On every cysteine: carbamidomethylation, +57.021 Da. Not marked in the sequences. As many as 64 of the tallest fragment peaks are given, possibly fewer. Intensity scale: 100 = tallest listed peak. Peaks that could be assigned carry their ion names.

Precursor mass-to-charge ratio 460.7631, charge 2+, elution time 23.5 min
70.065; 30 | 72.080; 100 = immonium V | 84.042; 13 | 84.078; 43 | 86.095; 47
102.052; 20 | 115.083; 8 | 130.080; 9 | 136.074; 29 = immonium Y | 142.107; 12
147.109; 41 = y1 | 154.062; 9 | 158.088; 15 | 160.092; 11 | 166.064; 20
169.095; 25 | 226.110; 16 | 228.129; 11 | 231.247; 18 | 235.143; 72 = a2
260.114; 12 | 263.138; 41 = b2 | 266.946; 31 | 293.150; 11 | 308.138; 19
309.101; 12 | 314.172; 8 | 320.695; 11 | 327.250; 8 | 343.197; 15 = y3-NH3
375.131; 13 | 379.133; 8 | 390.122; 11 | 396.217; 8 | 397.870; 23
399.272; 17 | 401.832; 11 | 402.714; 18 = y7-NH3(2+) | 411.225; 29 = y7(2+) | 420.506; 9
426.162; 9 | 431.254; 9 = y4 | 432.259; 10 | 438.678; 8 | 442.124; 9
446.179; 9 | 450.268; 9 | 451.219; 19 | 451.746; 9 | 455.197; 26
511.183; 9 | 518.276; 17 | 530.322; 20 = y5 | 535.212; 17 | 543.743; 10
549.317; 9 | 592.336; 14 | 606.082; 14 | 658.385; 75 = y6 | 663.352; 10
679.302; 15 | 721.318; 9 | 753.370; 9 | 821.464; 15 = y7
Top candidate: VYQVANVK, 0.95
Mods: none | Formula: C42H69N11O12 | Monoisotopic mass: 919.5127 Da | Precursor mass error: -1.2 ppm | Explained intensity: 38% | Cleavages seen: 5 of 7 | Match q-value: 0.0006 | From protein: Pre-mRNA-processing factor 19 (L484_005710, W9QQ07) | Location: 512-519

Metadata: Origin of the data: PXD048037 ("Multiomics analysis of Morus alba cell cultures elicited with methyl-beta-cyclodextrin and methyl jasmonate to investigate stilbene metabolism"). Sample: Morus alba. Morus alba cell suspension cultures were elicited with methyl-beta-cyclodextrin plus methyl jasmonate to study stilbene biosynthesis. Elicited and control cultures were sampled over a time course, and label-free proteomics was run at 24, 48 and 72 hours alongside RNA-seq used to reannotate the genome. Recorded for this sample: material: suspension culture cells; extract: total protein, phenol extraction, tryptic digest; time: 24 h. Digestion enzyme: trypsin. Recorded with CID fragmentation (instrument: 6550 iFunnel Q-TOF LC/MS).